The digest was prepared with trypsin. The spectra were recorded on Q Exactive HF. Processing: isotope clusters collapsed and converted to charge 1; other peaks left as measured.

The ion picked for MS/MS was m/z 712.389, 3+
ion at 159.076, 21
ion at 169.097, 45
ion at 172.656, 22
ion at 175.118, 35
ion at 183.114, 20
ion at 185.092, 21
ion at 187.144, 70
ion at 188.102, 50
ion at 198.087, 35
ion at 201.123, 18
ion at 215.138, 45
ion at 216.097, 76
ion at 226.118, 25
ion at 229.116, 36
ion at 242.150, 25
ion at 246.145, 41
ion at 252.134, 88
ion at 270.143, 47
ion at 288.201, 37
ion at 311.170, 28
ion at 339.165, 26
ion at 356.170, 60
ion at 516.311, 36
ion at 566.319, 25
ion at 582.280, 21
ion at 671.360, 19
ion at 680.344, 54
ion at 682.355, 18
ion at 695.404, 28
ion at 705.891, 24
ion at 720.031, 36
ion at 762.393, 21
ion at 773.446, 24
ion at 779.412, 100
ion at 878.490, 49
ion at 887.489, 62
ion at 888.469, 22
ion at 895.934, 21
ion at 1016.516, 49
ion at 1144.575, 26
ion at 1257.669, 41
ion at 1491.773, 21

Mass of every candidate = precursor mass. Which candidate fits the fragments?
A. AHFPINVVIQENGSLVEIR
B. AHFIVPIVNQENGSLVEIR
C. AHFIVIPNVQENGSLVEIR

The peptide is AHFPINVVIQENGSLVEIR (A). Count of matched b and y ions: 11 for A, 7 for B and 7 for C.

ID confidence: high, 99%
Ion assignments: y1 175.118, y2 288.201, b3 356.170, y4 516.311, b6 680.344, b7-NH3 762.393, y7 773.446, b7 779.412, b8 878.490, y8 887.489, y10 1144.575, y11 1257.669